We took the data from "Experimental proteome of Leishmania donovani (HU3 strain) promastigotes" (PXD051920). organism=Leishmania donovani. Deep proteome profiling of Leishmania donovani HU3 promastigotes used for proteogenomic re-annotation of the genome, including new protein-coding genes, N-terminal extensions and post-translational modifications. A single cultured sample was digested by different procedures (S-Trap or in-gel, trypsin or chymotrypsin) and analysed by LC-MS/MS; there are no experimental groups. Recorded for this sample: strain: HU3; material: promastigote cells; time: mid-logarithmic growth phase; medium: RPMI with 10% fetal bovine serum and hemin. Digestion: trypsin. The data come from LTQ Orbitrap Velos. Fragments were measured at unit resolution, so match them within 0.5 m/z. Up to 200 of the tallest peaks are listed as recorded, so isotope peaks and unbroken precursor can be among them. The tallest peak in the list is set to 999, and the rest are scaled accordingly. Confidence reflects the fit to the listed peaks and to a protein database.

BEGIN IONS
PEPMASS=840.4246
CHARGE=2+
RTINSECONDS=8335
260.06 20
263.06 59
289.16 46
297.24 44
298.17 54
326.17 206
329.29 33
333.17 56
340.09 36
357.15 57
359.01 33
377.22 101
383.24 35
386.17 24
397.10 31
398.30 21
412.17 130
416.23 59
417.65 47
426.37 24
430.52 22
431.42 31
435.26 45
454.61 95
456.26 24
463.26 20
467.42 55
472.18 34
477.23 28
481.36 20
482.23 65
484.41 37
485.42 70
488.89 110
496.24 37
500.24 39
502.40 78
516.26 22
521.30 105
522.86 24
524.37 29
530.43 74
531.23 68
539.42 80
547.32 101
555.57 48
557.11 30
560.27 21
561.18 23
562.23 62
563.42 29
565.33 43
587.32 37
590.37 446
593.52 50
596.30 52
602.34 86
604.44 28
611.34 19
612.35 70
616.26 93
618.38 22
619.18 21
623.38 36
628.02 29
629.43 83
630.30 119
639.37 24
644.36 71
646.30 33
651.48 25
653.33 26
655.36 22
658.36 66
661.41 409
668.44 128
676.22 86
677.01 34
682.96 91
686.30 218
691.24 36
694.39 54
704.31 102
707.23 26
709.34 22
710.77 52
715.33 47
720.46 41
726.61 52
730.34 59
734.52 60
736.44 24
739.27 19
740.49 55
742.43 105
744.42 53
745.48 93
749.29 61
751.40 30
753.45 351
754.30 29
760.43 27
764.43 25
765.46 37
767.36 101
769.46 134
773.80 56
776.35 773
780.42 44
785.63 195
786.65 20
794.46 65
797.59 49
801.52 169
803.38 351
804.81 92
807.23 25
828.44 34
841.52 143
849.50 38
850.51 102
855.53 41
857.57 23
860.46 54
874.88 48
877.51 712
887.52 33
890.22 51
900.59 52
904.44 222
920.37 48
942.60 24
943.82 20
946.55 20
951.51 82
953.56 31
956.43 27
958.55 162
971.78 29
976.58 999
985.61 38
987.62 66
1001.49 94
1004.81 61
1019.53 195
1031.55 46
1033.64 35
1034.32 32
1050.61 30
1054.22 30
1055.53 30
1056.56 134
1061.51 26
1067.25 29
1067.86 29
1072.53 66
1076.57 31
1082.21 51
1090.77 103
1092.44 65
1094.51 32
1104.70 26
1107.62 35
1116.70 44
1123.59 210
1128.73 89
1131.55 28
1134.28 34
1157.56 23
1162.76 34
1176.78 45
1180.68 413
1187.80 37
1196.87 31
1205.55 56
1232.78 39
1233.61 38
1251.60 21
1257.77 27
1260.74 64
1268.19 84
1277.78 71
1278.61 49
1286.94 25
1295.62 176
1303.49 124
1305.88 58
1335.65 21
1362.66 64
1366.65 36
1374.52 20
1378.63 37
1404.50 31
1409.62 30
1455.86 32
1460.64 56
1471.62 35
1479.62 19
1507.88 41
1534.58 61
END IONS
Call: SSPLDGFVTDANVTTR
Confidence in the match: very strong, 99%
Calculated monoisotopic mass: 1678.8162 Da
Explained intensity: 42%
Bond coverage: 10 of 15
Assigned peaks:
  377.22 y(3) +TTR
  590.37 y(5) +NV
  661.41 y(6) +A
  776.35 y(7) +D
  877.51 y(8) +T
  976.58 y(9) +V
  488.89 y(9)++
  1123.59 y(10) +F
  1180.68 y(11) +G
  1295.62 y(12) +D
  753.45 y(14)++ +PL
  500.24 b(5)
  704.31 b(7) +GF
  803.38 b(8) +V
  904.44 b(9) +T
  1019.53 b(10) +D
  644.36 y(6)-NH3
  860.46 y(8)-NH3
  958.55 y(9)-H2O
  482.23 b(5)-H2O
  539.42 b(6)-H2O
  686.30 b(7)-H2O
  1001.49 b(10)-H2O
  1072.53 b(11)-H2O